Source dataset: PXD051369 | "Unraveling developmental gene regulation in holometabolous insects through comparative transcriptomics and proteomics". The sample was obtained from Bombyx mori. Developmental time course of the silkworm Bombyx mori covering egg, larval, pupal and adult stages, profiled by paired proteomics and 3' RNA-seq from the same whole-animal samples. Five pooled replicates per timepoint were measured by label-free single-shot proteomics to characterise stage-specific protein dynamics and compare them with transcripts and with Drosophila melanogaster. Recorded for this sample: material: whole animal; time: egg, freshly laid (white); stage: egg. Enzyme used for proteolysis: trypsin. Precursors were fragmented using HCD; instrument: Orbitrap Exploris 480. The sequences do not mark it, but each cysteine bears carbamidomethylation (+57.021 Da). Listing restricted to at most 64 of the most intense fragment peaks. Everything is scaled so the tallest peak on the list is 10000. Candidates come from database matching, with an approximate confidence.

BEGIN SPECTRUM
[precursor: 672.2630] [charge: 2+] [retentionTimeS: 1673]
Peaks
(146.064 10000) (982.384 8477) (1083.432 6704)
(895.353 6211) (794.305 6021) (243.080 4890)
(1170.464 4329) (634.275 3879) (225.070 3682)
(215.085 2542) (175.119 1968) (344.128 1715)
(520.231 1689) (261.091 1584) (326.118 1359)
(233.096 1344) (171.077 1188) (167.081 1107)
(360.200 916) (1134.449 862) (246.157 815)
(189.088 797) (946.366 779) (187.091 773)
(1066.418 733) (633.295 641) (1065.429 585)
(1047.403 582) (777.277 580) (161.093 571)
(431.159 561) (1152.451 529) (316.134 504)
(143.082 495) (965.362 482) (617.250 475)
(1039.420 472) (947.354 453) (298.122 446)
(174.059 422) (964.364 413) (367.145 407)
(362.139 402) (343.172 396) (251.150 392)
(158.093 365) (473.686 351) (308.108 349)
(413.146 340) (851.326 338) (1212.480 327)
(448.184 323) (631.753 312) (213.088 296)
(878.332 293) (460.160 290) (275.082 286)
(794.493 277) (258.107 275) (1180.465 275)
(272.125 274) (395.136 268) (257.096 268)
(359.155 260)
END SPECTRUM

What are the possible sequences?
[+26.0157]-M[+15.9949]STSTCNCNAR (confidence 90%)

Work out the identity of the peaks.
  175.119 y1
  246.157 y2
  360.200 y3
  520.231 y4
  634.275 y5
  794.305 y6
  895.353 y7
  448.184 y7++
  982.384 y8
  1083.432 y9
  1170.464 y10
  174.059 b1
  261.091 b2
  362.139 b3
  158.093 y1-NH3
  343.172 y3-NH3
  617.250 y5-NH3
  777.277 y6-NH3
  878.332 y7-NH3
  965.362 y8-NH3
  1065.429 y9-H2O
  1152.451 y10-H2O
  243.080 b2-H2O
  344.128 b3-H2O
  431.159 b4-H2O
  146.064 a1
  233.096 a2
  161.093 int(ST-CO)
  171.077 int(ST-H2O)
  189.088 int(ST)
  275.082 int(CN)
  460.160 int(NCNA)